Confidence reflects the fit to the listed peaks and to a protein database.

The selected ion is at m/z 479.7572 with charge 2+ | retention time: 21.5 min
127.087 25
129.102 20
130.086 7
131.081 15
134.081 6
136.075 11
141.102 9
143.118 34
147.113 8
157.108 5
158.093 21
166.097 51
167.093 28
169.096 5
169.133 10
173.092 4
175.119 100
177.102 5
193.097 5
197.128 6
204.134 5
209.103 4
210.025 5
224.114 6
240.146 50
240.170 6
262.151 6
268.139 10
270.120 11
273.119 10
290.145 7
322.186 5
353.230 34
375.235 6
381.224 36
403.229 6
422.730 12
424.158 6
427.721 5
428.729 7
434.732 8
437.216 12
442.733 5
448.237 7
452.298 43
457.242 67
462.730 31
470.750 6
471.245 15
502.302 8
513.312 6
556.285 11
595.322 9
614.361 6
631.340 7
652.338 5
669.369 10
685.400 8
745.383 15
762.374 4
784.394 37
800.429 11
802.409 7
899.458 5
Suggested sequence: [+57.0215]-RNEVLDR
Reliability: 60%
Not ruled out: none found
Annotated peaks: 157.108 is y1-H2O, 158.093 is y1-NH3, 175.119 is y1, 273.119 is y2-NH3, 290.145 is y2, 403.229 is y3, 470.750 is prec-H2O^2+, 471.245 is prec-NH3^2+, 502.302 is y4, 556.285 is b4, 631.340 is y5, 652.338 is b5-NH3, 669.369 is b5, 745.383 is y6, 784.394 is b6

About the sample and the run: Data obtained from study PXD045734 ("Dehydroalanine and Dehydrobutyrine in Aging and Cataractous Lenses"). This one is from Homo sapiens. The sample: material: lens fiber cells; extract: urea-insoluble fraction; lens region: outer nucleus. Digestion of the proteins employed trypsin. Recorded with HCD fragmentation (instrument: Q Exactive).